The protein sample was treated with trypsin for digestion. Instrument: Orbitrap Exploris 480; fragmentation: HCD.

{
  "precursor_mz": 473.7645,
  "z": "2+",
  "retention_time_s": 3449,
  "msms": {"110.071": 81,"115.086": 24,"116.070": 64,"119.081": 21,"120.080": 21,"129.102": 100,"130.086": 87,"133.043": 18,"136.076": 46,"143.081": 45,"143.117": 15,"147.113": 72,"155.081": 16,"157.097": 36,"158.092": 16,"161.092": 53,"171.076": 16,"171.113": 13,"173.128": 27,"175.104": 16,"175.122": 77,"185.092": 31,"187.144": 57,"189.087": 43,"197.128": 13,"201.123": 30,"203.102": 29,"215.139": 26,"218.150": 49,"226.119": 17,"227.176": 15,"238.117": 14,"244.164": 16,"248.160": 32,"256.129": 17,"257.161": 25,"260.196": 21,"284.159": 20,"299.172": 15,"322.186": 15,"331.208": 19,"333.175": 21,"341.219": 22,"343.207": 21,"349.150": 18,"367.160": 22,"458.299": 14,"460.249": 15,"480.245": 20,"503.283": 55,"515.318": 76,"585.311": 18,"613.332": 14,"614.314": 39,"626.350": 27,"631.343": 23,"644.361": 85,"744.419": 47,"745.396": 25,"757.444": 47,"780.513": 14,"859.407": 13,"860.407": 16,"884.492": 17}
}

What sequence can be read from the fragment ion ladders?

The precursor m/z of 473.7645 at charge 2+ translates to a neutral mass of 945.514 Da.

y series, C-terminal residue first, counted from water plus a proton (19.018):
y1 147.113: +128.095 = K
y2 218.150: +71.037 = A
y3 333.175: +115.025 = D
y5 503.283: +170.108 = a gap that fits A + V, or G + L/I (order open)
y6 631.343: +128.060 = Q
y7 744.419: +113.076 = L/I
Delta (MH+ - last y): 202.10 = a mass that would fit T + T

That gives [202.10 Da]LQ[170.108 Da]DAK; these steps do not settle the rest. Leu and Ile weigh the same, so both are written L.

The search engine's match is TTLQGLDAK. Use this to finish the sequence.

- TT: calculated 202.095, observed 202.10
- GL: calculated 170.106, observed 170.108
Total: 945.513 Da calculated, 945.514 Da from the precursor.

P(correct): 99%
Assigned peaks: 129.10 [y1-H2O], 130.09 [y1-NH3], 147.11 [y1], 175.10 [a2], 185.09 [b2-H2O], 201.12 [y2-NH3], 203.10 [b2], 218.15 [y2], 299.17 [int LQG], 333.18 [y3], 503.28 [y5], 613.33 [y6-H2O], 614.31 [y6-NH3], 631.34 [y6], 744.42 [y7]